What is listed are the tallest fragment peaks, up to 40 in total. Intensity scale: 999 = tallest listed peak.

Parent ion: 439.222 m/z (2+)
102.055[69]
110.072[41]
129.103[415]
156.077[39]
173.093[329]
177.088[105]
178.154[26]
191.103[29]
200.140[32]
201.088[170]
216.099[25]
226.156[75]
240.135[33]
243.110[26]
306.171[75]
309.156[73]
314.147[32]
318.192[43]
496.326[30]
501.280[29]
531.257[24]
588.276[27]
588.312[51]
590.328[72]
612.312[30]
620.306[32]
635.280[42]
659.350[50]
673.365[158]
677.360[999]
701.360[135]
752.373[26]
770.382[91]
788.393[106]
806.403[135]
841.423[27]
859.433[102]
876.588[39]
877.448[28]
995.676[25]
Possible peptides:
* AESSRGLSA	high, 99%
Mods: none
Formula: C34H60N12O15
Share of listed intensity explained: 63%
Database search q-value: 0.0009
Source protein: Cerebral cavernous malformations 2 protein (CCM2, Q9BSQ5)
Protein positions: 171-179
Organism: Homo sapiens
Order taken from the database: S4-R5
Identified fragments: y2 = 177.09, y6 = 590.33, y7 = 677.36, y8 = 806.40, b2 = 201.09, b5 = 531.26, b6 = 588.28, b7 = 701.36, b8 = 788.39, y7-H2O = 659.35, b8-H2O = 770.38, a2 = 173.09, a7 = 673.37, imm E = 102.06

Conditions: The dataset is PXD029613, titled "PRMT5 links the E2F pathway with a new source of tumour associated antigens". Source organism: Homo sapiens. Immunopeptidomics of HLA class I peptides from HCT116 colon cancer cells treated with the PRMT5 inhibitor T1-44 or DMSO vehicle. The aim is to find retained-intron-derived peptides presented on MHC class I after PRMT5 inhibition. Data were acquired on peptides that had not been treated with a protease. The instrument was Orbitrap Fusion Lumos.